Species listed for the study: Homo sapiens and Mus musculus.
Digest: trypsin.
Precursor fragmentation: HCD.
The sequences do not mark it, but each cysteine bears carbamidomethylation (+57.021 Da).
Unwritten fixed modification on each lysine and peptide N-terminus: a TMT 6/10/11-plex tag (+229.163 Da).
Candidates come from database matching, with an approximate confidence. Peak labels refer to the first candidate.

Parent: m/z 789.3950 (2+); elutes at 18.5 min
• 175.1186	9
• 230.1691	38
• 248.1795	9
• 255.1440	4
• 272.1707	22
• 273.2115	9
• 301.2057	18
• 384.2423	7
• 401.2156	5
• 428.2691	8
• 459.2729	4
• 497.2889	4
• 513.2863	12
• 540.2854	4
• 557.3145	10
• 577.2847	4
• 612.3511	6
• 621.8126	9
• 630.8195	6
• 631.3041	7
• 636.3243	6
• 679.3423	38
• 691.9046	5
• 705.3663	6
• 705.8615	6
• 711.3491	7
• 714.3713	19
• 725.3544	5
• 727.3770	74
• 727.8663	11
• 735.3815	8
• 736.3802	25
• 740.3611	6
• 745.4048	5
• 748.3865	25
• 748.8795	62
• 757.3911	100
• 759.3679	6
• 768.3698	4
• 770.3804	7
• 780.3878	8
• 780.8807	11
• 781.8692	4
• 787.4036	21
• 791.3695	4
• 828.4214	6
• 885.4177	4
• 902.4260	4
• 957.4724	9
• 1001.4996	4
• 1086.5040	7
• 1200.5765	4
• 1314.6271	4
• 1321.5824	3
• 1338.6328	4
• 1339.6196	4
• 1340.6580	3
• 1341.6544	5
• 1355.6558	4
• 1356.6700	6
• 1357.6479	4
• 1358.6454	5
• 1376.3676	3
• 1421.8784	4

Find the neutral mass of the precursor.
It is 1576.775 Da, since (m/z − 1.00728) × 2 gives that value.

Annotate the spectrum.
175.1186  y1 +R
272.1707  y2 +P
428.2691  y3 +R
557.3145  y4 +E
787.4036  y6 +TE
902.4260  y7 +D
1001.4996  y8 +V
301.2057  b1 +A
577.2847  b3 +M[Oxidation]E
791.3695  b5 +VD
255.1440  y2-NH3
540.2854  y4-NH3
770.3804  y6-NH3
384.2423  b2-CH4SO
513.2863  b3-CH4SO
612.3511  b4-CH4SO
727.3770  b5-CH4SO
957.4724  b7-CH4SO
273.2115  a1
757.3911  precursor-CH4SO++
780.3878  precursor-H2O++
780.8807  precursor-NH3++
230.1691  cleaved tag

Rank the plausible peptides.
AM[Oxidation]EVDTEERPR, high

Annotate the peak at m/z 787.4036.
Peak at m/z 787.4036, assigned y6: the last 6 residues (TEERPR), charge 1+.

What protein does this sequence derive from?
Nucleolar protein 16 (Nop16, Q9CPT5, Mus musculus), residues 75 to 85.

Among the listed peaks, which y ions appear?
y1, y2, y3, y4, y6, y7 and y8.